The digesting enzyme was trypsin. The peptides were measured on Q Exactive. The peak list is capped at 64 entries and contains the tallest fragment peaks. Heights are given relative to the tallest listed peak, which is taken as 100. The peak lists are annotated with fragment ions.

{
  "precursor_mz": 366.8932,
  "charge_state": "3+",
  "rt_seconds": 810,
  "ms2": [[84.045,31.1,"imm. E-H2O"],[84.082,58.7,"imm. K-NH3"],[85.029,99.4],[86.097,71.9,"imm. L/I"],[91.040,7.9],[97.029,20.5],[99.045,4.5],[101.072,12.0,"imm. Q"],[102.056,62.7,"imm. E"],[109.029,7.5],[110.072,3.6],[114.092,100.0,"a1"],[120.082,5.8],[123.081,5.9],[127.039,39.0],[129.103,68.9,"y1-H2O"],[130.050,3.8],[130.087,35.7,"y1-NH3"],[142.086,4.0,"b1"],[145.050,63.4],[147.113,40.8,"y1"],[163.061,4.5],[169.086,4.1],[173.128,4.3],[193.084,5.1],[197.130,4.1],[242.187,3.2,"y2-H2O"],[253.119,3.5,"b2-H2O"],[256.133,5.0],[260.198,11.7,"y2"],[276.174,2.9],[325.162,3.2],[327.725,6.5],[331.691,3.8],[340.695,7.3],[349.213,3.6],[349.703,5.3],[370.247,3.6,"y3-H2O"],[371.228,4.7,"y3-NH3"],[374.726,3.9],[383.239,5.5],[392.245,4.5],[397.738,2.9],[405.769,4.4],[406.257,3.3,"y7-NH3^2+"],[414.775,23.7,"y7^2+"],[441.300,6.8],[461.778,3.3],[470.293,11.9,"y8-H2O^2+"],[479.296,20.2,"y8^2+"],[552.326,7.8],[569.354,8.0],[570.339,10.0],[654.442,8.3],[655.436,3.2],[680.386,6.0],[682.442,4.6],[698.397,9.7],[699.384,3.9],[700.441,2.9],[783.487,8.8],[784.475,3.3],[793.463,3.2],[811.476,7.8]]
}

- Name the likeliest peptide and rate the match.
  [+27.9949]-IEGRVKQIK (fairly confident, 85%); else another sequence or form (doubtful, 15%)